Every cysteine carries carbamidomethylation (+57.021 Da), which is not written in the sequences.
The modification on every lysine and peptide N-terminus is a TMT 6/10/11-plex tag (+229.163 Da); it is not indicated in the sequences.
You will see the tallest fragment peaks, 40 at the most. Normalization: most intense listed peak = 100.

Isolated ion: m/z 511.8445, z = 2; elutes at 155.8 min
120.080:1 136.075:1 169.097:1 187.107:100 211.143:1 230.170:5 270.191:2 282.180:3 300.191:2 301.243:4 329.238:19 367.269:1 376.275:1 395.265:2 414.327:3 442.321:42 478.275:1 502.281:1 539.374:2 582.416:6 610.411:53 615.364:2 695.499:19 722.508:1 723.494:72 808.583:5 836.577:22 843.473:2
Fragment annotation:
169.097 → y2-18
187.107 → y2
211.143 → internal LP
230.170 → tag ion
282.180 → y3-18
300.191 → y3
301.243 → a1
329.238 → b1
395.265 → y4-18
414.327 → a2
442.321 → b2
539.374 → b3
582.416 → a4
610.411 → b4
695.499 → a5
723.494 → b5
808.583 → a6
836.577 → b6
Candidate sequences:
#1 VLPALLPA [almost certain, 99%]
PTMs: only the fixed ones | Monoisotopic mass: 1021.6739 Da | Precursor error: +0.6 ppm | Bond coverage: 6 of 7 | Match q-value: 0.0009 | Protein: Fumarylacetoacetase (FAH, A0ABI7ZPT5) | Species: Felis catus

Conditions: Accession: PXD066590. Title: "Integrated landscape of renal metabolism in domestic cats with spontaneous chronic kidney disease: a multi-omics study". The sample material stems from Felis catus. Sample details: material: kidney cortex. Enzyme: trypsin. Instrument of acquisition: Orbitrap Fusion Lumos.